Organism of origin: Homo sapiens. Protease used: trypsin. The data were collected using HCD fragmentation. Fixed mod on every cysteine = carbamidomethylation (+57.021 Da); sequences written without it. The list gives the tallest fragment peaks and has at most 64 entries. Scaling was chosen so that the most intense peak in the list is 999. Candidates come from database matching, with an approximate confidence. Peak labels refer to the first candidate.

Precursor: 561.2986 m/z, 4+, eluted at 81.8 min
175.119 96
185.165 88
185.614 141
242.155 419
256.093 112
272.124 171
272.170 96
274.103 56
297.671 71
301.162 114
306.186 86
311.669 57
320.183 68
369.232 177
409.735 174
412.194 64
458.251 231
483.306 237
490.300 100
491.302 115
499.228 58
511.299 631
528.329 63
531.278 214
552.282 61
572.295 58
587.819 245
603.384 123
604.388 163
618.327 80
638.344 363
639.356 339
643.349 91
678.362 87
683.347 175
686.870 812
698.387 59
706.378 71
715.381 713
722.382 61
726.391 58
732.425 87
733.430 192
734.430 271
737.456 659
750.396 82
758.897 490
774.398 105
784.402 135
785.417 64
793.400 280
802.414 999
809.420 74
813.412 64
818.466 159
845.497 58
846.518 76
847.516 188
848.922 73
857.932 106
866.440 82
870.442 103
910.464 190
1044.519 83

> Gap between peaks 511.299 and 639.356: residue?
With a residue mass of 128.059, glutamine (Q) matches the gap of 128.057.

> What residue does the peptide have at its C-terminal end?
R (arginine).

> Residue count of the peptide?
20 amino acid residues.

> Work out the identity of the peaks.
| m/z | ion |
|---|---|
| 175.119 | y1 |
| 272.170 | y2 |
| 301.162 | b3 |
| 311.669 | b6-NH3²⁺ |
| 320.183 | b6²⁺ |
| 409.735 | y6²⁺ |
| 458.251 | y11³⁺ |
| 483.306 | a5 |
| 511.299 | b5 |
| 531.278 | y8²⁺ |
| 587.819 | y9²⁺ |
| 638.344 | y10²⁺ |
| 639.356 | b6 |
| 678.362 | y11-NH3²⁺ |
| 686.870 | y11²⁺ |
| 706.378 | y12-H2O²⁺ |
| 715.381 | y12²⁺ |
| 726.391 | b7 |
| 758.897 | y13²⁺ |
| 793.400 | y14-H2O²⁺ |
| 802.414 | y14²⁺ |
| 818.466 | y6 |
| 857.932 | y15-NH3²⁺ |
| 866.440 | y15²⁺ |
| 870.442 | b9 |
| 1044.519 | y8-NH3 |

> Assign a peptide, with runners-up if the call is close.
{"SRGPIQSSGPTIQDYLNRPR": "99%"}

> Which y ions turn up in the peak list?
y1, y2, y6, y8, y9, y10, y11, y12, y13, y14 and y15.